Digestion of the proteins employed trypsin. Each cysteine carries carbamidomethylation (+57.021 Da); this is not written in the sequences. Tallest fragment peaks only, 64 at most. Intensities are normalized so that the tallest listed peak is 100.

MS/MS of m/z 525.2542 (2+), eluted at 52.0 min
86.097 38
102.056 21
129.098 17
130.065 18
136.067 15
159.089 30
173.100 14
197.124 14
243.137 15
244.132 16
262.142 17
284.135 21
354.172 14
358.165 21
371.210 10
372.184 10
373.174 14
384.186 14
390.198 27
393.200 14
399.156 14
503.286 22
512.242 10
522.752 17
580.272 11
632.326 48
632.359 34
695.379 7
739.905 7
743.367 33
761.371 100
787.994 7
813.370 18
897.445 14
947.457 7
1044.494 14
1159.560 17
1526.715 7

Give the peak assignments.
y3+ at 390.198, y4+ at 503.286, y5+ at 632.326, y6+ at 761.371, y2-NH3+ at 244.132, y3-H2O+ at 372.184, y3-NH3+ at 373.174, y4-H2O++ at 243.137, y6-H2O+ at 743.367, L/I immonium at 86.097, E immonium at 102.056

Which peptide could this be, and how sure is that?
{"KCEELENK": "99%"}

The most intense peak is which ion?
The peak at m/z 761.371 belongs to y6+, i.e. the last 6 residues (EELENK), charge 1+.

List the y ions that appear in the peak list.
y3, y4, y5 and y6.

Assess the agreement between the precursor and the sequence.
Error +7.6 ppm vs. calculated m/z 525.2502.

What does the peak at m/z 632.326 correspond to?
The peak at m/z 632.326 comes from y5+, that is, the last 5 residues (ELENK), charge 1+.